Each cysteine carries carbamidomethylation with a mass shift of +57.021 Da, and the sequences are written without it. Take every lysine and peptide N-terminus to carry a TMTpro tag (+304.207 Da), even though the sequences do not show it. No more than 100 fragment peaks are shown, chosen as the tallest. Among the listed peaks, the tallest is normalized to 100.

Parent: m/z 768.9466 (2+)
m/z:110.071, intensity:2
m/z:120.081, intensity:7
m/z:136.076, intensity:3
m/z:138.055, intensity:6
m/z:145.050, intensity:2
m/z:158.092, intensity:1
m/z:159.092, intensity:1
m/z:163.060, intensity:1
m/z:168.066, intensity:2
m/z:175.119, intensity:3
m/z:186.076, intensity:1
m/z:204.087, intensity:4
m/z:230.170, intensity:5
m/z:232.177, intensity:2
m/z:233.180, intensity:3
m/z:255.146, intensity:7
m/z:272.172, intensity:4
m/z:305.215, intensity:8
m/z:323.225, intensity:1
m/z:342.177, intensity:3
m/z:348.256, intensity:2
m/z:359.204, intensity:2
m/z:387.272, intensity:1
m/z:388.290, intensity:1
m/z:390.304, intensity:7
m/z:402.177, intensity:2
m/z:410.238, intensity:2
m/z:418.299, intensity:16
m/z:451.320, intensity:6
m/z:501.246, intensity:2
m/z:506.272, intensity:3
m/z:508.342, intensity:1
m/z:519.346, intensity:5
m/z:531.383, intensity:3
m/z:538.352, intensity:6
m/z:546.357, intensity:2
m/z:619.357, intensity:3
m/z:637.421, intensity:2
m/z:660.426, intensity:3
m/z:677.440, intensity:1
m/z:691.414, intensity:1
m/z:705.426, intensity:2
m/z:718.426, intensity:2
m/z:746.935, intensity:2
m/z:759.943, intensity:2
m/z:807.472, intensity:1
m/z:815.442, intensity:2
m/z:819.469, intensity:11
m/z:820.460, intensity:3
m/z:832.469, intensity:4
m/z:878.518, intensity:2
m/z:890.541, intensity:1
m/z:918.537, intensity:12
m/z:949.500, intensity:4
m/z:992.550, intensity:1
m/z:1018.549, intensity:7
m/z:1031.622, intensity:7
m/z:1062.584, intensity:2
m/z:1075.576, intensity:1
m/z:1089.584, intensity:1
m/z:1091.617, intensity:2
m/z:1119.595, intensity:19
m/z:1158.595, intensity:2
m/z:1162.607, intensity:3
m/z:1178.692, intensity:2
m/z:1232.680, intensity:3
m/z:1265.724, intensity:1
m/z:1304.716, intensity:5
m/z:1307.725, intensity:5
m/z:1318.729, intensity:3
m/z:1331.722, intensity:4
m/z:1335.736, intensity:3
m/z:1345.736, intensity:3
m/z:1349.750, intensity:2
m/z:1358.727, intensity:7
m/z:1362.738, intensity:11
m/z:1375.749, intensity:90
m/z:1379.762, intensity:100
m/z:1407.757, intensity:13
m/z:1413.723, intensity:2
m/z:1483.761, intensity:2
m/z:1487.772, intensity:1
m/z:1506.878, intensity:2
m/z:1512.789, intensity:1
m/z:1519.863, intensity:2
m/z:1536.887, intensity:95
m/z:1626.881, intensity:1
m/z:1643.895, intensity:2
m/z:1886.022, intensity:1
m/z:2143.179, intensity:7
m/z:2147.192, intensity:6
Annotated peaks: 1536.887 is prec+; 1119.595 is y9+; 418.299 is b1+; 918.537 is b5+; 819.469 is b4+; 305.215 is intact tag; 255.146 is y2-NH3+; 120.081 is imm F; 1018.549 is y8+; 390.304 is a1+; 1031.622 is b6+; 519.346 is b2+; 272.172 is y2+; 832.469 is y7+; 175.119 is y1+; 619.357 is y5+; 342.177 is y3-NH3+; 1345.736 is b9-NH3+; 506.272 is y4+; 359.204 is y3+; 705.426 is b3+; 718.426 is y6+; 501.246 is int. TWNV; 1178.692 is b7+; 759.943 is prec-H2O++; 402.177 is int. TWN; 815.442 is y7-NH3+; 890.541 is a5+; 1265.724 is b8+; 159.092 is imm W; 158.092 is y1-NH3+
Suggested sequence: ITWNVLFSPR
Probability: 99%
Lower-ranked matches: nothing close
Modified residues: only the fixed ones
Molecular formula: C67[13C]7H114N16[15N]2O17
Precursor mass error: +0.1 ppm
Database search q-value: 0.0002
Residues the ladder does not order: none

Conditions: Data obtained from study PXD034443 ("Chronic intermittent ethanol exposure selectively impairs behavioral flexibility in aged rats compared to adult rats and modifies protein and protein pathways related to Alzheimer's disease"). The sample under study is from Rattus norvegicus. Protein cleavage by trypsin. The mass spectrometer was Q Exactive HF.